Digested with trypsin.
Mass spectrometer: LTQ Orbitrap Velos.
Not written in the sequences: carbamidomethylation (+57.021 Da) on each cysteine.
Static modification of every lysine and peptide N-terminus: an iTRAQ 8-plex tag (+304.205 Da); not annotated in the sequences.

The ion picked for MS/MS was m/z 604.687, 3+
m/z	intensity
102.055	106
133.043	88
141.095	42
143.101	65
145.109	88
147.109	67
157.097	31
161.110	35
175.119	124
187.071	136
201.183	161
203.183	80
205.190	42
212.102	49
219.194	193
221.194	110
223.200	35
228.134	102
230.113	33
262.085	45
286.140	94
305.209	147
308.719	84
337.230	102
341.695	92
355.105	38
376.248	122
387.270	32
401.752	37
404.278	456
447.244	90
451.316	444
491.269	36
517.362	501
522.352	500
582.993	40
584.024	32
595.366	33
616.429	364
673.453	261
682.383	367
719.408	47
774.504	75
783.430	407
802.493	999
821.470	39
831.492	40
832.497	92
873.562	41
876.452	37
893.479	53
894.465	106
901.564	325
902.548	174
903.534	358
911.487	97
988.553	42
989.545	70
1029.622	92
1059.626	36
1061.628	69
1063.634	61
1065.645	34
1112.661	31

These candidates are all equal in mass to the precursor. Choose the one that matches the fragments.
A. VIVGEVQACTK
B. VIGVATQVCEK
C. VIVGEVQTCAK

Answer: C

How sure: secure
Interpreted peaks: Imm-E = 102.055 | Imm-C(cam) = 133.043 | internal-VG = 157.097 | internal-GE = 187.071 | internal-QT-H2O = 212.102 | internal-VQ = 228.134 | internal-QT = 230.113 | internal-TC = 262.085 | internal-VGE = 286.140 | intact tag = 305.209 | y3²⁺ = 341.695 | b1 = 404.278 | y5-H2O²⁺ = 447.244 | y1 = 451.316 | b2 = 517.362 | y2 = 522.352 | b3 = 616.429 | b4 = 673.453 | y3 = 682.383 | a5 = 774.504 | y4 = 783.430 | b5 = 802.493 | a6 = 873.562 | y5-H2O = 893.479 | y5-NH3 = 894.465 | b6 = 901.564 | y5 = 911.487 | b7 = 1029.622 | b8-H2O = 1112.661